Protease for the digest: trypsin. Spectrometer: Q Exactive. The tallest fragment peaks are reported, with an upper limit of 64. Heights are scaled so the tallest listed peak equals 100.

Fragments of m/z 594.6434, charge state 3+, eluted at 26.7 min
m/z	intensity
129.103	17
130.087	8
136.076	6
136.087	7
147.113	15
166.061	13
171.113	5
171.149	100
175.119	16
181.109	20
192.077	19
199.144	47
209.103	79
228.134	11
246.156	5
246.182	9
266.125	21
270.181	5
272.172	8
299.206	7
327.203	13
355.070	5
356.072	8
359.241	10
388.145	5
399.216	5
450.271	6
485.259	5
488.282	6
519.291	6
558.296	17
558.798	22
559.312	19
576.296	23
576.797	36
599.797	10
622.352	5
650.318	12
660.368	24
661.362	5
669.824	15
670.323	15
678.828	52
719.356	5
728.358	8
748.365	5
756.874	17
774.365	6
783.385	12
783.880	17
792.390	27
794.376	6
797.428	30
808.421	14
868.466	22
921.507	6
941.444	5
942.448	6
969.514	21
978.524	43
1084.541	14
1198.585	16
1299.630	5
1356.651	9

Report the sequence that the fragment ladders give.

The precursor m/z of 594.6434 at charge 3+ translates to a neutral mass of 1780.908 Da.

Here is the y series, read from the C-terminus and starting from water plus a proton (19.018):
y1 175.119: +156.101 = R
y2 246.156: +71.037 = A
y3 359.241: +113.085 = L/I
y4 488.282: +129.041 = E
y6 660.368: +172.086 = a gap that fits A + T (order open)
y7 797.428: +137.060 = H
y8 868.466: +71.038 = A
y9 969.514: +101.048 = T
y10 1084.541: +115.027 = D
y11 1198.585: +114.044 = N
y12 1299.630: +101.045 = T
y13 1356.651: +57.021 = G
Last y ion to MH+: 425.26 = residues left unassigned

b ladder from the N-terminus, baseline proton = 1.007:
b2 199.144: +198.137 = tentatively V + V
b3 270.181: +71.037 = A
b4 327.203: +57.022 = G

Joining the ladders at b 327.203 and y 1356.651: 99.07 = V

What the steps support is (198.137 Da)AGVGTNDTAH(172.086 Da)ELAR; they leave the rest open. Each L may be isoleucine.

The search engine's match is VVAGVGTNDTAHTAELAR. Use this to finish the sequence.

198.137 Da is VV, whose residues add up to 198.137.
172.086 Da is TA, whose residues add up to 172.085.
Total: 1780.907 Da calculated, 1780.908 Da from the precursor.

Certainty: 0.99
Annotated peaks: 175.12 = y1, 246.16 = y2, 359.24 = y3, 488.28 = y4, 660.37 = y6, 797.43 = y7, 399.22 = y7++, 868.47 = y8, 969.51 = y9, 485.26 = y9++, 1084.54 = y10, 1198.59 = y11, 599.80 = y11++, 1299.63 = y12, 650.32 = y12++, 1356.65 = y13, 678.83 = y13++, 728.36 = y14++, 756.87 = y15++, 792.39 = y16++, 199.14 = b2, 270.18 = b3, 327.20 = b4, 669.82 = y13-H2O++, 670.32 = y13-NH3++, 719.36 = y14-H2O++, 748.37 = y15-NH3++, 783.39 = y16-H2O++, 783.88 = y16-NH3++, 171.15 = a2, 299.21 = a4, 171.11 = internal VA, 228.13 = internal VAG, 388.15 = internal GTND
Probably mixed in: AHGLGETAGFVK, charge 2, m/z 593.81; its peaks: 147.11 = y1, 209.10 = b2, 246.18 = y2, 266.13 = b3, 450.27 = y4, 622.35 = y6, 794.38 = b9, 808.42 = y8, 921.51 = y9, 941.44 = b10, 978.52 = y10